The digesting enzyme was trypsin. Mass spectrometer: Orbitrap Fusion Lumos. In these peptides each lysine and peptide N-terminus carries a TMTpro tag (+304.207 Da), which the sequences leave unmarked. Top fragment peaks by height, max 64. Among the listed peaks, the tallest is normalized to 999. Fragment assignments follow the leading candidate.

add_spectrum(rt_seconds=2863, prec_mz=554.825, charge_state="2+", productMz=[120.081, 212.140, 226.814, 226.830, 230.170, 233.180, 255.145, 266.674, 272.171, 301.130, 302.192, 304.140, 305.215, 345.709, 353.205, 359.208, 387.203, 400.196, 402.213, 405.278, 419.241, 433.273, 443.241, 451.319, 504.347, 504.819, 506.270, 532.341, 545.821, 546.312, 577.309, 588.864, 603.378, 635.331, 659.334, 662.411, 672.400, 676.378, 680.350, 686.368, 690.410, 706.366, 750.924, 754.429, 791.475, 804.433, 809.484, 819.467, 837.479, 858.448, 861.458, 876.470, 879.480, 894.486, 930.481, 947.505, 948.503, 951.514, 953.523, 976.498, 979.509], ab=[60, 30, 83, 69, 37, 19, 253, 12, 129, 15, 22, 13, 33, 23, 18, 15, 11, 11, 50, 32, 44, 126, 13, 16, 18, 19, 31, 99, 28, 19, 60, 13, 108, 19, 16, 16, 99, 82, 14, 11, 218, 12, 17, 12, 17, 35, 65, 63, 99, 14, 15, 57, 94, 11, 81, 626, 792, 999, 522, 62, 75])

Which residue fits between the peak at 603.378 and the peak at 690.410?
With a residue mass of 87.032, serine (S) matches the gap of 87.032.

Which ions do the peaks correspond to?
{"272.171": "y2 +PR", "419.241": "y3 +F", "506.270": "y4 +S", "577.309": "y5 +A", "676.378": "y6 +V", "433.273": "b1 +Q", "532.341": "b2 +V", "603.378": "b3 +A", "690.410": "b4 +S", "837.479": "b5 +F", "255.145": "y2-NH3", "402.213": "y3-NH3", "672.400": "b4-H2O", "819.467": "b5-H2O", "405.278": "a1", "504.347": "a2", "662.411": "a4", "809.484": "a5", "545.821": "precursor-H2O++", "546.312": "precursor-NH3++", "120.081": "F immonium", "305.215": "cleaved tag"}

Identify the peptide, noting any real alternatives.
1. QVASFPR, probability 0.99

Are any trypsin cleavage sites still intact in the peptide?
No.